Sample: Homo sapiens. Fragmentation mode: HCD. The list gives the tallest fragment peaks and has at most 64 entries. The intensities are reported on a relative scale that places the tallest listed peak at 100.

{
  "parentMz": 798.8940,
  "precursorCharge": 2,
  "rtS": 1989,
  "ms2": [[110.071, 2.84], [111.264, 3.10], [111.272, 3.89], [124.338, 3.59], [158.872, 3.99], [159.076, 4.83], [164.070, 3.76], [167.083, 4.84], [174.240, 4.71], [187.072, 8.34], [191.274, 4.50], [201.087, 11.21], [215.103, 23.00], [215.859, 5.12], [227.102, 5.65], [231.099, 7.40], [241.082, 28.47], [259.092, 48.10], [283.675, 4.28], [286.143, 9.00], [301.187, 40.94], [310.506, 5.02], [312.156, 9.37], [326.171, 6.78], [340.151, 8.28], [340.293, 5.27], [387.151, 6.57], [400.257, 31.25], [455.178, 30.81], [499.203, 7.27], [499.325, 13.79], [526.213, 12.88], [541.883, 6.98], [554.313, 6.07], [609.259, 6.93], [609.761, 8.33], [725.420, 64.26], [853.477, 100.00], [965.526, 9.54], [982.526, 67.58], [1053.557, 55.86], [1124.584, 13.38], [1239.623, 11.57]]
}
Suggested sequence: EEVDAAEGAPEVVGPK (0.99)
PTMs: none | Calculated monoisotopic mass: 1595.7679 Da | Precursor mass error: +3.5 ppm | Protein's organism: Homo sapiens
Ions assigned: 301.187 y3; 400.257 y4; 499.325 y5; 725.420 y7; 853.477 y9; 982.526 y10; 1053.557 y11; 1239.623 y13; 259.092 b2; 241.082 b2-H2O; 340.151 b3-H2O; 455.178 b4-H2O; 526.213 b5-H2O; 231.099 a2; 159.076 int. DA-CO; 187.072 int. DA; 201.087 int. AE; 215.103 int. VD; 227.102 int. PE; 326.171 int. PEV; 387.151 int. DAAE